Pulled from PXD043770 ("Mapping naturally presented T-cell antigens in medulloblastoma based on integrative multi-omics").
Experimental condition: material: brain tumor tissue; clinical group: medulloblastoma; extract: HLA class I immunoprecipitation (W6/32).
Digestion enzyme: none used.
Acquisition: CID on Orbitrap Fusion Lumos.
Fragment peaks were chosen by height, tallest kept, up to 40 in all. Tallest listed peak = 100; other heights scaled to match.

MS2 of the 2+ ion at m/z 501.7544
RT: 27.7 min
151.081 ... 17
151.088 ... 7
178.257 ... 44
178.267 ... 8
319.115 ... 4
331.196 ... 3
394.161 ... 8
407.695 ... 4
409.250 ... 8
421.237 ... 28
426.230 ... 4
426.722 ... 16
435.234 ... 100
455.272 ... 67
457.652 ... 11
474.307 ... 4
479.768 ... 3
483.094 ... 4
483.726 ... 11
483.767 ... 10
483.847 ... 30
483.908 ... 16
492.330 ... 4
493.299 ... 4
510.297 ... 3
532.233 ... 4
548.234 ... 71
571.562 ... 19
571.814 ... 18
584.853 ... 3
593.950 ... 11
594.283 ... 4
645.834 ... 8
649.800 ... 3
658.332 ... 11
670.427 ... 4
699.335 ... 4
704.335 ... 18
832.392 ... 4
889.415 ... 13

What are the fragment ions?
394.161,y_3 +PYD
548.234,y_5 +PG
704.335,y_6 +R
832.392,y_7 +Q
889.415,y_8 +G
455.272,b_4
435.234,b_8(2+)
407.695,y_7-18(2+)
426.230,b_8-18(2+)
426.722,b_8-17(2+)

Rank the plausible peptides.
#1 LGQRPGPYD (prob. 0.99)

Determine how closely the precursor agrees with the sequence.
That is an error of +1.2 ppm, since the calculated m/z is 501.7538.

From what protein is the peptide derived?
Heterogeneous nuclear ribonucleoprotein H3 (HNRNPH3, P31942), residues 107 to 115.